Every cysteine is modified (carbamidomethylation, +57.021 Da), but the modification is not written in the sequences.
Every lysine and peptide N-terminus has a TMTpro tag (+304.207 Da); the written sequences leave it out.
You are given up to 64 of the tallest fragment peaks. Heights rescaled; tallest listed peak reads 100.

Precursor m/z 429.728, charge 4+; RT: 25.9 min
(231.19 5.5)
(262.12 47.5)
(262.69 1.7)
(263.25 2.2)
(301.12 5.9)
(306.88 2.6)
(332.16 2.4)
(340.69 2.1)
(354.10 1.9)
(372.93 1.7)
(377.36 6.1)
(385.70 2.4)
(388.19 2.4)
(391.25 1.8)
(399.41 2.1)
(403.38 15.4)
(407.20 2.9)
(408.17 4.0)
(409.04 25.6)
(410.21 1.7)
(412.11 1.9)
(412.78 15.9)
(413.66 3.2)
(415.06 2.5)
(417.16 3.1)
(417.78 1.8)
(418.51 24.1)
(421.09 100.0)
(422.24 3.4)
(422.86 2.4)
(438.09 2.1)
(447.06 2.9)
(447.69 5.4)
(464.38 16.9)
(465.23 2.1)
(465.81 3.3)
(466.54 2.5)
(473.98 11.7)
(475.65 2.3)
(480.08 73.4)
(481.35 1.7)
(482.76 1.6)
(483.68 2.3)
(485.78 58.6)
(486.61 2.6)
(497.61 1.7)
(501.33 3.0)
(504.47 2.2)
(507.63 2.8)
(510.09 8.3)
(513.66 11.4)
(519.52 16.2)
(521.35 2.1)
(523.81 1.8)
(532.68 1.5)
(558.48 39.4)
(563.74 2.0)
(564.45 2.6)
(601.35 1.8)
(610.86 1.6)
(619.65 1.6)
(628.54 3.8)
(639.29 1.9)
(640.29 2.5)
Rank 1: RPVLCANHSDSR
Probability: 99%
Formula: C64[13C]7H119N23[15N]2O22S
Theoretical neutral mass: 1714.8858 Da
Source protein: Beta-crystallin A2 (Cryba2, Q9JJV1)
Position in protein: 96-107
Taxon: Mus musculus
Observed mass: 1714.883 Da
Ions assigned:
262.12	y2
377.36	y3
418.51	b8(3+)
464.38	y4
465.23	y4 13C
473.98	y8(2+)
485.78	b10(3+)
558.48	b2 or b7(2+)

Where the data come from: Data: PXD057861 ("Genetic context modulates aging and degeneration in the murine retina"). The biological material was derived from Mus musculus. Digested with trypsin. The peptide ions were fragmented by CID; the mass spectrometer was Orbitrap Eclipse. The fragment scans are low resolution (about ±0.5 m/z).